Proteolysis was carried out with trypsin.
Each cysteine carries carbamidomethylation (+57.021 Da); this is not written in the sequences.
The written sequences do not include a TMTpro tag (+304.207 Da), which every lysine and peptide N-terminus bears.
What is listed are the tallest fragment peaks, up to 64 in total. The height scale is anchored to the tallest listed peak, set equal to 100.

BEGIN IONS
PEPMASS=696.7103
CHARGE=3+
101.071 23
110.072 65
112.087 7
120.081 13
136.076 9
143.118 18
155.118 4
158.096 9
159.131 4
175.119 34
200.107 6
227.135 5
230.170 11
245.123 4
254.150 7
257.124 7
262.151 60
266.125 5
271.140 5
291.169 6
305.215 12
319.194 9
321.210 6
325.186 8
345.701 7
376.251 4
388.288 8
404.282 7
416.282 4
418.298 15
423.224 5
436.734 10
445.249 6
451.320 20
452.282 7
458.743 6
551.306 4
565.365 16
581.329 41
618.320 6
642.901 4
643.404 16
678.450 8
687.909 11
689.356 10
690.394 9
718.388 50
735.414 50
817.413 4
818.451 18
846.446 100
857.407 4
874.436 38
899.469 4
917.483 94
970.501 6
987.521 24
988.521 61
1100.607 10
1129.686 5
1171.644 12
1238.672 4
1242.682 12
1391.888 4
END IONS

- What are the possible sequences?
  1. LM[+31.9898]HQAALLGQALQDSR (good)

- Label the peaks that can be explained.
  101.07 = imm Q, 110.07 = imm H, 112.09 = imm R-NH3, 175.12 = y1, 245.12 = y2-NH3, 257.12 = internal GQA, 262.15 = y2, 266.13 = internal HQ, 271.14 = internal QAA, 305.22 = whole tag, 418.30 = b1, 551.31 = b7++, 581.33 = b2, 618.32 = y5, 689.36 = y6, 690.39 = a3, 718.39 = b3, 817.41 = y7, 818.45 = a4, 846.45 = b4, 857.41 = y8-NH3, 874.44 = y8, 899.47 = b5-H2O, 917.48 = b5, 970.50 = b6-H2O, 987.52 = y9, 988.52 = b6, 1100.61 = y10, 1171.64 = y11, 1242.68 = y12